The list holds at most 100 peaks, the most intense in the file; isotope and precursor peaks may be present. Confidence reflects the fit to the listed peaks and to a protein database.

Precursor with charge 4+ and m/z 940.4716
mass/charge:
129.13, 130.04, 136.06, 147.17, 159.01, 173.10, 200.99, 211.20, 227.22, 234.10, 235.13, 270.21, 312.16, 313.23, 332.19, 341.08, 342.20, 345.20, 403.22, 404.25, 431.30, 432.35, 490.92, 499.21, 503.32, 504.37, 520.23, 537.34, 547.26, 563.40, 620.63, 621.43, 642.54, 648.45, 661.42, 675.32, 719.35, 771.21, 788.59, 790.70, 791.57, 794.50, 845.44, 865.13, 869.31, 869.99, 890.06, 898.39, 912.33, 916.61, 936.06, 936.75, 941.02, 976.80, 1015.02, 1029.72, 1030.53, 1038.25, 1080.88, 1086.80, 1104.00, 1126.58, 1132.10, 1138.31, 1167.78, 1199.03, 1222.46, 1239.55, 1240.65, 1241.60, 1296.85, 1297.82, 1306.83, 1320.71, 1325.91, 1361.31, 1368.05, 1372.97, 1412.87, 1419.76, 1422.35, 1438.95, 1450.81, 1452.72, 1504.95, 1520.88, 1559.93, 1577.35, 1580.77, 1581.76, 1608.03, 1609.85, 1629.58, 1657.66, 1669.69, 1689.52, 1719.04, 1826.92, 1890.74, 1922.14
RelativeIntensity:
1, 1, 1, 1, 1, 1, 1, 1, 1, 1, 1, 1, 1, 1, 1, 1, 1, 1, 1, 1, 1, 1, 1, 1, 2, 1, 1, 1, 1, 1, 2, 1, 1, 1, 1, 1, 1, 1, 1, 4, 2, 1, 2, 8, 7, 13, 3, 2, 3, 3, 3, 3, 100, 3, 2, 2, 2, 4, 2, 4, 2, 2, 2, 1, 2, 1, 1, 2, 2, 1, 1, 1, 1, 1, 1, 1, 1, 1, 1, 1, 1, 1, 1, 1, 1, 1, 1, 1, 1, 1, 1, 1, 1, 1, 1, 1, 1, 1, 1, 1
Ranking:
  GLDPHQALFGMPGEHLNLFGGASEGTSHLLGDVGLSK: very strong
Modified residues: none
Chemical formula: C166H256N46O52S
Calculated mass: 3757.8522 Da
Precursor error: +1.3 ppm
Intensity explained: 21%
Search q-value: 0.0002
Source protein: G patch domain-containing protein 1 (Gpatch1, Q9DBM1)
Residues: 240-276
Residues whose order the peaks leave open: G1-P4, F9-M11, P12-G13, L16-L18, F19-S23, H28-L29, G31-D32
Peaks accounted for:
y1-H2O 129.13
y1 147.17
y2 234.10
y4 404.25
y5 503.32
b5 520.23
y11 2+ 563.40
y13 2+ 642.54
b6 648.45
b13 2+ 661.42
y7 675.32
b7 719.35
y8 788.59
b15 2+ 794.50
b25 3+ 845.44
y26 3+ 865.13
y19 2+ 916.61
prec-H2O 4+ 936.06
y29 3+ 976.80
y32 3+ 1080.88
y22 2+ 1086.80
y33 3+ 1126.58
b34 3+ 1138.31
b11 1167.78
y26 2+ 1296.85
b27 2+ 1361.31
y14 1412.87
b14 1450.81

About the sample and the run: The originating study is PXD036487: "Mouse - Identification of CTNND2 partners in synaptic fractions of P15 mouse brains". This one is from Mus musculus. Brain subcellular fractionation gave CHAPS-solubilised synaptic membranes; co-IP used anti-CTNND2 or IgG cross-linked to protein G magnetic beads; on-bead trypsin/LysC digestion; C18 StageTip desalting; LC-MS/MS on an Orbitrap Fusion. Experimental condition: strain: Swiss; material: brain synaptic membrane fraction; time: postnatal day 15. The peptides result from digestion with trypsin. Which instrument and fragmentation? Orbitrap Fusion and HCD. Fragments were measured at unit resolution, so match them within 0.5 m/z.